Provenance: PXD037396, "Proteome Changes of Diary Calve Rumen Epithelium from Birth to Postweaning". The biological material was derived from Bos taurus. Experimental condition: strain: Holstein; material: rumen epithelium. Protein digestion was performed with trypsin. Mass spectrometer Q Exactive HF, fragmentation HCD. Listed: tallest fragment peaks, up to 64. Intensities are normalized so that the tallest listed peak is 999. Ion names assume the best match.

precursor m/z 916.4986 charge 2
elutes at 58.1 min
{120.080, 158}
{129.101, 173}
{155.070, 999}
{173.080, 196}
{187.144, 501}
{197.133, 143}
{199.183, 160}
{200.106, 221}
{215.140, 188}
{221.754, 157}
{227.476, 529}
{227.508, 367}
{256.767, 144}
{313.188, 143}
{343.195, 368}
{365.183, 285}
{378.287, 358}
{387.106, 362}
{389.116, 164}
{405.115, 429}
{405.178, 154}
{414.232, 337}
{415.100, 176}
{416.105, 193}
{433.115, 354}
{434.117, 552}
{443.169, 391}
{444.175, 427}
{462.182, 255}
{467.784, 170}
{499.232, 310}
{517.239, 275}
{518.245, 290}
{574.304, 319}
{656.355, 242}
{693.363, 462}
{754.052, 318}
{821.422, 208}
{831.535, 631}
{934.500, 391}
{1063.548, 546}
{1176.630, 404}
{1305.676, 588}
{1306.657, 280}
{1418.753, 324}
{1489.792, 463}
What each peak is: 365.18 (y3), 693.36 (y6), 821.42 (y7), 934.50 (y8), 1063.55 (y9), 1176.63 (y10), 1305.68 (y11), 1418.75 (y12), 1489.79 (y13), 215.14 (b2), 343.20 (b3), 414.23 (b4), 656.36 (b6), 129.10 (y1-H2O), 187.14 (a2), 313.19 (LQA internal)
Call: TLQALEIELQSQLAM(ox)K, more likely than not, 75% / TLQALEIELQSQLSMK, less likely, 15%
The evidence is split between these peptides.
Measured neutral mass: 1830.983 Da